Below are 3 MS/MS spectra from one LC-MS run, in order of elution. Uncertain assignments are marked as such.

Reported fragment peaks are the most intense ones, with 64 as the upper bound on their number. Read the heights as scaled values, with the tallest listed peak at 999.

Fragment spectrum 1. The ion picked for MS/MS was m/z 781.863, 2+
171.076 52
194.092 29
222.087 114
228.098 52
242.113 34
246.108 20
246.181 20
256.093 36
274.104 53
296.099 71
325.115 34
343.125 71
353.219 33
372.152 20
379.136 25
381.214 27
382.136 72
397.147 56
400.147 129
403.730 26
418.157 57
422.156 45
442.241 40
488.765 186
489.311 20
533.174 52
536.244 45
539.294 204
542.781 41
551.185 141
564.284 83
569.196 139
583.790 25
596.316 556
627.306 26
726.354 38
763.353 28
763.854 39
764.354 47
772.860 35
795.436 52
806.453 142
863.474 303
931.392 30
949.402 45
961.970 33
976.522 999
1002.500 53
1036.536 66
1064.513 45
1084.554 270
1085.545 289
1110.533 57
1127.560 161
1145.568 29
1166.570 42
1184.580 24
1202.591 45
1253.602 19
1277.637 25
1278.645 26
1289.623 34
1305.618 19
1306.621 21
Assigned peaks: 442.241 (y4) | 539.294 (y5) | 596.316 (y6) | 1145.568 (y11) | 1202.591 (y12) | 1289.623 (y13) | 274.104 (b3) | 418.157 (b5) | 256.093 (b3-H2O) | 343.125 (b4-H2O) | 400.147 (b5-H2O) | 949.402 (b10-H2O) | 246.108 (a3) | 772.860 (precursor-H2O 2+) | 381.214 (internal P[Oxidation]IGP)
Match: DGTSGH[Oxidation]P[Oxidation]GP[Oxidation]IGPP[Oxidation]GPR - 35%; else anything else - 65%

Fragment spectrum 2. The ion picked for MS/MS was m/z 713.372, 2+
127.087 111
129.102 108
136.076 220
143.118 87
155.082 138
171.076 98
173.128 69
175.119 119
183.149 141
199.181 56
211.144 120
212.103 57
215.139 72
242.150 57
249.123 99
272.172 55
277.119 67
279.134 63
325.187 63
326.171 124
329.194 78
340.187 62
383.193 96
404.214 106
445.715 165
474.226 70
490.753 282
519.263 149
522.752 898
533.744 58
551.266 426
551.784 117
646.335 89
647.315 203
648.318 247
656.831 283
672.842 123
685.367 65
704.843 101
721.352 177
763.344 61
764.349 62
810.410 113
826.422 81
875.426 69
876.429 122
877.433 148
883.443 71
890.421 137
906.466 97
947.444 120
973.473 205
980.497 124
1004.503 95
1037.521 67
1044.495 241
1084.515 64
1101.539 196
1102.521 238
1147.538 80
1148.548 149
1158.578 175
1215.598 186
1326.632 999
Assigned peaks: 175.119 (y1) | 810.410 (y7) | 973.473 (y8) | 1102.521 (y9) | 1215.598 (y10) | 656.831 (y11 2+) | 211.144 (b2) | 1084.515 (y9-H2O) | 648.318 (y11-NH3 2+) | 183.149 (a2) | 340.187 (internal PLE) | 136.076 (Y immonium)
Match: LPLEYNSALYSR - 99%
Chemical formula: C65H100N16O20
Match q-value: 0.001

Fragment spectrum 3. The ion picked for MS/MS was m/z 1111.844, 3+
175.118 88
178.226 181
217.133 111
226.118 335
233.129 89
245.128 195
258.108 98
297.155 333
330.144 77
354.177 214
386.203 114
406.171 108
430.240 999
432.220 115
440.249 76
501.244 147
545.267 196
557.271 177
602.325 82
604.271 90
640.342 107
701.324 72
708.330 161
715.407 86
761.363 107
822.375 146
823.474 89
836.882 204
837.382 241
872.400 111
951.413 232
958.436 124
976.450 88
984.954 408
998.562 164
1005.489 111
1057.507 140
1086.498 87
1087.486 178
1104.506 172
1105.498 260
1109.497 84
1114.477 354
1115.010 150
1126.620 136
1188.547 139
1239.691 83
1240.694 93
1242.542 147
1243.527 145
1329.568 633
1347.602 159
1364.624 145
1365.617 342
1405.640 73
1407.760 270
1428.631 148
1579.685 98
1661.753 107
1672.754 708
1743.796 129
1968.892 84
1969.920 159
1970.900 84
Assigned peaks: 175.118 (y1) | 430.240 (y4) | 545.267 (y5) | 708.330 (y6) | 822.375 (y7) | 951.413 (y8) | 1114.477 (y9) | 1242.542 (y10) | 1329.568 (y11) | 1428.631 (y12) | 1672.754 (y14) | 836.882 (y14 2+) | 1743.796 (y15) | 872.400 (y15 2+) | 1968.892 (y17) | 984.954 (y17 2+) | 1115.010 (y19 2+) | 1188.547 (y20 2+) | 354.177 (b3) | 604.271 (b5) | 701.324 (b6) | 1105.498 (b9) | 1365.617 (b11) | 1661.753 (b14) | 976.450 (y17-NH3 2+) | 1087.486 (b9-H2O) | 1347.602 (b11-H2O) | 217.133 (internal FP-CO) | 226.118 (internal QP) | 245.128 (internal FP) | 258.108 (internal QQ[Deamidated]) | 297.155 (internal PQA) | 557.271 (internal PYPQA) | 640.342 (internal PQAPFV) | 837.382 (y14 2+ M+1)
Match: QQPSYPQQ[Deamidated]FPYPQAPFVSQYENYDPASR - 40%; else QQPSYPQ[Deamidated]QFPYPQAPFVSQYENYDPASR - 35%; else QQPSYPQQFPYPQAPFVSQYENYDPASR isolated at M+1 - 15%; else Q[Deamidated]QPSYPQQFPYPQAPFVSQYENYDPASR - 10%

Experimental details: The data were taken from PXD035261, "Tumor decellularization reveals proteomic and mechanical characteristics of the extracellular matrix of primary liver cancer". Material from Homo sapiens was analysed. Enzymatic digestion was performed using trypsin. Acquisition: HCD on Orbitrap Fusion Lumos.